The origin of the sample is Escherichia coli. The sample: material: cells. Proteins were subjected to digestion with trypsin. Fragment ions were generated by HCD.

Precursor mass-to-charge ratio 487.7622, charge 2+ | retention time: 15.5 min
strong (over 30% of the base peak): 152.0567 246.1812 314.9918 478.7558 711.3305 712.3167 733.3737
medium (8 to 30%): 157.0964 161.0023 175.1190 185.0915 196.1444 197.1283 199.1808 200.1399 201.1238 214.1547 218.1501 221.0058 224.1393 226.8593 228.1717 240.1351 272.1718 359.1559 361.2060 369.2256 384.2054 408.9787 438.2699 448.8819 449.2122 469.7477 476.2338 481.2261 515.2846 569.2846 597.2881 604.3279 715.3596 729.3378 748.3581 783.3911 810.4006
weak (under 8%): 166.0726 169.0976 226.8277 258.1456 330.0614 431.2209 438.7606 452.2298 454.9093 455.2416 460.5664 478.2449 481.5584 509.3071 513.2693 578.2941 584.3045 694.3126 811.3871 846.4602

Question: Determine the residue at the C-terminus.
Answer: Lysine, written K.

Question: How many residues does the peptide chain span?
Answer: Peptide length = 8 residues.

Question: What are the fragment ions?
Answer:
* 246.1812 = y2 +VK
* 361.2060 = y3 +D
* 476.2338 = y4 +D
* 604.3279 = y5 +K
* 733.3737 = y6 +E
* 846.4602 = y7 +L
* 729.3378 = b6
* 228.1717 = y2-18
* 715.3596 = y6-18
* 224.1393 = b2-18
* 597.2881 = b5-17
* 711.3305 = b6-18
* 712.3167 = b6-17
* 810.4006 = b7-18
* 811.3871 = b7-17
* 214.1547 = a2
* 478.7558 = precursor-18(2+)
* 240.1351 = int EK-18
* 258.1456 = int EK
* 359.1559 = int KDD

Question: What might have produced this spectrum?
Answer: QLEKDDVK - 0.99

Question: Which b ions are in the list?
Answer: b6.

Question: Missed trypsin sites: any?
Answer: 1 left uncut: after K4.

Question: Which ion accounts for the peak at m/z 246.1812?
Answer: The ion observed at m/z 246.1812 is y2. It represents the last 2 residues (VK), charge 1+.

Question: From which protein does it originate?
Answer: DNA-directed RNA polymerase subunit beta (rpoB, P0A8V4), residues 276 to 283.